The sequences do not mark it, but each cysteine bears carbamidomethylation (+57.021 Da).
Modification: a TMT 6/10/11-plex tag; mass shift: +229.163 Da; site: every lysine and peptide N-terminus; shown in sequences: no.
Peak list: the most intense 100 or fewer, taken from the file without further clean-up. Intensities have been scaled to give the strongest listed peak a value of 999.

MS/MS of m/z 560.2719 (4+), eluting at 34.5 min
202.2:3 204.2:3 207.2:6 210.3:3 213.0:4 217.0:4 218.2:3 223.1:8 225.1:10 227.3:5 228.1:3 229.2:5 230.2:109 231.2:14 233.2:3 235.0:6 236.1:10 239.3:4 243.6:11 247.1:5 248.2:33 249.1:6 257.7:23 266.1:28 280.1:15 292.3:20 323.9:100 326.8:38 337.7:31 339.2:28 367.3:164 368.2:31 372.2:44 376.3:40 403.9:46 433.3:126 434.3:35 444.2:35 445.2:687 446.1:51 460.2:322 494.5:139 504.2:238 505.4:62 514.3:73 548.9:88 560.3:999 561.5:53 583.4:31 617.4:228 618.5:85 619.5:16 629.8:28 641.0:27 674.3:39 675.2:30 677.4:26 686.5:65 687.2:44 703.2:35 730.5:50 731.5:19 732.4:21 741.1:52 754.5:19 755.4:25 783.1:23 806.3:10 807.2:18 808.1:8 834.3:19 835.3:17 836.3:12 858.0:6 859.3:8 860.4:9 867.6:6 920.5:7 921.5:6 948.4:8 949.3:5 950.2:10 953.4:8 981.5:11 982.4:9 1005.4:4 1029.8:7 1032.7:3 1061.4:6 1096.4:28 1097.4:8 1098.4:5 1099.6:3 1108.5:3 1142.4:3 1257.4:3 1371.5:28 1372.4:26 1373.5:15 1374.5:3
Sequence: HFCCFDCDHILAGK, 99%
PTMs: only the fixed ones; Elemental formula: C92[13C]8H150N24[15N]2O26S3; Monoisotopic mass: 2237.0586 Da; Error: -0.0 ppm; Share of listed intensity explained: 29%; From protein: Testin (Tes, P47226); Protein positions: 327-340; Protein's organism: Mus musculus; Neutral mass: 2237.058 Da
Identified fragments:
y1 376.3
y2 433.3
y3 504.2
y4 617.4
y5 730.5
y11++ 783.1
b1 367.3
b2 514.3
b2++ 257.7
b3 674.3
b3++ 337.7
b4 834.3
b6 1096.4
b6++ 548.9
b8 1371.5
b8++ 686.5
a1 339.2
b1 isotope 368.2
y4 isotope 618.5
y5 isotope 731.5
b6 isotope 1097.4
b8 isotope 1372.4

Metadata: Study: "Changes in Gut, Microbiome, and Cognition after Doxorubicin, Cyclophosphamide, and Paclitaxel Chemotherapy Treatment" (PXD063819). Taxonomy: Mus musculus. The protease used was trypsin. Note that the instrument was Orbitrap Eclipse. Fragment tolerance: 0.5 m/z.